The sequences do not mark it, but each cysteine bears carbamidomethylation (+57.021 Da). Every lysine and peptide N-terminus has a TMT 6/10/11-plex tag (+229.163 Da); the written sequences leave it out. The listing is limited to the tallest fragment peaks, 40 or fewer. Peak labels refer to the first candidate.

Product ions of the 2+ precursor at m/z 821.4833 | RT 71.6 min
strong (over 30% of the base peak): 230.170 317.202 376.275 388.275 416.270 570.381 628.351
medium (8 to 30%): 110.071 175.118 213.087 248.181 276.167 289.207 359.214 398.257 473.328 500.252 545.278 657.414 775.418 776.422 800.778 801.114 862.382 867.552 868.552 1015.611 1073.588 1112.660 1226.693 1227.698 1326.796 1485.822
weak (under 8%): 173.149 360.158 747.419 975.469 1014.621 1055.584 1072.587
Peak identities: y1 at 376.275 | y2 at 473.328 | y3 at 570.381 | y4 at 657.414 | y6 at 867.552 | y7 at 1014.621 | y9 at 1226.693 | b1 at 317.202 | b2 at 416.270 | b4 at 628.351 | b5 at 775.418 | b8 at 1072.587 | b2-H2O at 398.257 | a1 at 289.207 | a2 at 388.275 | a5 at 747.419 | internal PD at 213.087 | whole tag at 230.170 | b8 M+1 at 1073.588
ID: SVPDFPLSPPK (firm, 99%)
Elemental formula: C72[13C]8H126N14[15N]2O20
Calculated mass: 1640.9543 Da
Error: -1.4 ppm
Explained intensity: 72%
Protein: Stathmin (Stmn1, P54227)
Residues: 31-41
Protein's organism: Mus musculus
Precursor neutral mass: 1640.952 Da
Peptide ends: one end was not made by the enzyme

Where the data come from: The study's record names Homo sapiens and Mus musculus. Digestion protease: trypsin. The experiment used HCD for fragmentation.